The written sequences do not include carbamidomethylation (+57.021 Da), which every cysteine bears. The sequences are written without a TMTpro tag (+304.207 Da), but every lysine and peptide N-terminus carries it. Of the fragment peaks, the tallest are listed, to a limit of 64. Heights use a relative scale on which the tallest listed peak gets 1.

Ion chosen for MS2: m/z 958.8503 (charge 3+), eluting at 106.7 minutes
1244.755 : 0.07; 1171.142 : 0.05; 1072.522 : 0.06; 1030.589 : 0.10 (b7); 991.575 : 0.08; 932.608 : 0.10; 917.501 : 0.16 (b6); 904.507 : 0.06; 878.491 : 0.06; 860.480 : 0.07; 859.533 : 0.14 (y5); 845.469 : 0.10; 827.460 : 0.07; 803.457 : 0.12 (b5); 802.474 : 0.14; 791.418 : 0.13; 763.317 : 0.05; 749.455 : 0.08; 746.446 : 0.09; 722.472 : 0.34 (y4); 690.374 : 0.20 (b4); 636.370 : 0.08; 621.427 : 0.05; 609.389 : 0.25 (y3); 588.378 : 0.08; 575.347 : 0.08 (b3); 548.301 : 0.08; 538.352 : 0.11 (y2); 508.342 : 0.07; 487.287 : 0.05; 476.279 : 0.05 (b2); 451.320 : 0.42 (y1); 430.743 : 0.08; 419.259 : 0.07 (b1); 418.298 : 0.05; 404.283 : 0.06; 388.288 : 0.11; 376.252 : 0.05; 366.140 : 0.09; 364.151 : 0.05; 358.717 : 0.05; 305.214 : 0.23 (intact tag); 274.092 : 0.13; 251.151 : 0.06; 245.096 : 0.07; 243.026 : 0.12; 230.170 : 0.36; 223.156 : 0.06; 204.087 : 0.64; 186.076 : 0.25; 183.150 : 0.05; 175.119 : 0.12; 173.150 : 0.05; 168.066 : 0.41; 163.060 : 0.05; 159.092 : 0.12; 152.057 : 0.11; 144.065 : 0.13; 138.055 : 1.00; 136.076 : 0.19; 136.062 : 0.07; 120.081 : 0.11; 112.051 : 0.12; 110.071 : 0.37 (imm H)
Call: NGVDINICNQN[Deamidated]GLNALHLASK
Conf.: 60%
Runners-up: NGVDINICN[Deamidated]QNGLNALHLASK, 15%; NGVDINICNQNGLN[Deamidated]ALHLASK, 10%
Source protein: Ankyrin-3 (ANK3, Q12955) | Protein positions: 63-83 | Organism: Homo sapiens | Observed mass: 2873.529 Da

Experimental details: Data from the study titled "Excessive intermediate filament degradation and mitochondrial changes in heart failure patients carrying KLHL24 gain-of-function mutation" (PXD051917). Biological source: Homo sapiens. The digesting enzyme was trypsin. Fragment spectra were generated by HCD and measured on Orbitrap Exploris 480.